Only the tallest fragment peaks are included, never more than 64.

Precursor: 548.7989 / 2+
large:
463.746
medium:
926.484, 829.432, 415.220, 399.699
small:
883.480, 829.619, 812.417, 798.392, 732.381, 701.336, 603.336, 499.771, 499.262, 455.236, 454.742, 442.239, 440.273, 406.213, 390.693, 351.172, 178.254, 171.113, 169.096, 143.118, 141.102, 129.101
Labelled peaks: 440.273 -> y3; 603.336 -> y4; 732.381 -> y5; 829.432 -> y6; 415.220 -> y6(2+); 926.484 -> y7; 463.746 -> y7(2+); 499.262 -> y8(2+); 171.113 -> b2; 129.101 -> y1-18; 406.213 -> y6-18(2+); 454.742 -> y7-18(2+); 455.236 -> y7-17(2+); 143.118 -> a2; 141.102 -> AP-28 internal; 169.096 -> AP internal
Candidate peptides: {"VAPPEYHRK": "near certain, 99%"}
Modified residues: none
Molecular formula: C50H77N15O13
Mass error: +0.7 ppm
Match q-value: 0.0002
Protein: Mortality factor 4-like protein 1 (MORF4L1, Q9UBU8)
Position in protein: 352-360
Observed mass: 1095.583 Da
Residues the ladder does not order: H7-K9

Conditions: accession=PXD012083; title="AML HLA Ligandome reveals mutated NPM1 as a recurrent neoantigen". The sample was sourced from Homo sapiens. Sample details: clinical group: acute myeloid leukemia; extract: HLA-bound peptides (immunoprecipitation). No protease was added before measurement. Dissociation method: HCD.